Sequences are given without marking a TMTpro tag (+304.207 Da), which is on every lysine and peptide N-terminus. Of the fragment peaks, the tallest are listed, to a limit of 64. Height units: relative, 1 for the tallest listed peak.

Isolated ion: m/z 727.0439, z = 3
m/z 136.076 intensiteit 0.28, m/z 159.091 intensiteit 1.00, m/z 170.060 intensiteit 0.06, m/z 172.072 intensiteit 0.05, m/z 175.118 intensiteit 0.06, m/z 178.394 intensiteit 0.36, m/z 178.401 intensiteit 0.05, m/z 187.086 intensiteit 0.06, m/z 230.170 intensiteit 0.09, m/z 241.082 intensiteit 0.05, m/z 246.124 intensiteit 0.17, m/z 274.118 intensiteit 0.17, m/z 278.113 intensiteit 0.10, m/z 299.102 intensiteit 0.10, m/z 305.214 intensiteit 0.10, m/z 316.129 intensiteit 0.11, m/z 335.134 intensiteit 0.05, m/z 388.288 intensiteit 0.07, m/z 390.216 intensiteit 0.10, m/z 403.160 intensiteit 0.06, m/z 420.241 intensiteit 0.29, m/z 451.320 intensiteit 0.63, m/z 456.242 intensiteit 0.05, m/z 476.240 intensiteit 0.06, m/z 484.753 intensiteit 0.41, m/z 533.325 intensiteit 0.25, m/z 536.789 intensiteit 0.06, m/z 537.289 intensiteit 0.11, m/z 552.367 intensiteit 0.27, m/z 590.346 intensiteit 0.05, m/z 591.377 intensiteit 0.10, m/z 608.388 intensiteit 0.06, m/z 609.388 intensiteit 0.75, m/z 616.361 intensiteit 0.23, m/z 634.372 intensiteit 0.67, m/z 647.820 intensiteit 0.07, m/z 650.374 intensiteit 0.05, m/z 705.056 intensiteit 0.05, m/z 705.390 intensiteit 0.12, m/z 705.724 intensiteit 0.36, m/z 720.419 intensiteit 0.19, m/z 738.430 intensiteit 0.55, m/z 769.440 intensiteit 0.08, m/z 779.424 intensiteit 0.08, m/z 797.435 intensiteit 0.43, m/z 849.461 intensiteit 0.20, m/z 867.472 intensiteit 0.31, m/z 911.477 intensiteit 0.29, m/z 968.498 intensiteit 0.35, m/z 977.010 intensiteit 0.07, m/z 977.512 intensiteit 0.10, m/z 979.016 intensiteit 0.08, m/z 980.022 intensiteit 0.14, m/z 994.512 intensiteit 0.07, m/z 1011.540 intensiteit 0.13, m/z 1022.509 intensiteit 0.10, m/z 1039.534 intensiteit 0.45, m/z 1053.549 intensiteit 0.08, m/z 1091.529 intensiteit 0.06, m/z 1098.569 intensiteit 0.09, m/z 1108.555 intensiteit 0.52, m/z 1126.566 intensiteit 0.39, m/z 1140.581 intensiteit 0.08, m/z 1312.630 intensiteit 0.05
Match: DITYNGASWEEGTK (firm)
Error: +0.4 ppm
Matched intensity: 76%
Cleavages seen: 13 of 13
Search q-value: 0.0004
Protein match: Glycine--tRNA ligase 1, mitochondrial (GRS1, P38088)
Position in protein: 661-674
Species: Saccharomyces cerevisiae
Neutral mass: 2178.110 Da
Fragment annotation: 159.091: Imm-W, 609.388: y3+, 634.372: b3+, 451.320: y1+, 738.430: y4+, 1108.555: b8-H2O+, 1039.534: b7+, 797.435: b4+, 1126.566: b8+, 968.498: b6+, 867.472: y5+, 911.477: b5+, 420.241: b1+, 136.076: Imm-Y, 552.367: y2+, 533.325: b2+, 616.361: b3-H2O+, 849.461: y5-H2O+, 720.419: y4-H2O+, 274.118: int. SW, 246.124: int. SW-CO, 1011.540: a7+, 316.129: int. WE, 1022.509: b7-NH3+, 305.214: whole tag, 278.113: int. YN, 591.377: y3-H2O+, 1098.569: a8+, 779.424: b4-H2O+, 1053.549: y6+, 1140.581: y7+, 769.440: a4+, 403.160: int. SWE, 172.072: int. NG, 335.134: int. YNG

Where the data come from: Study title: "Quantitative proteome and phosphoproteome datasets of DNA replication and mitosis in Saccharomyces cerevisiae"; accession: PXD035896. Taxonomy: Saccharomyces cerevisiae. Sample details: strain: W303; material: cells; genotype: wild type; medium: YEPD (yeast extract, peptone, glucose); method: TMT isobaric labelling. Protease: trypsin. Peptides were fragmented with HCD.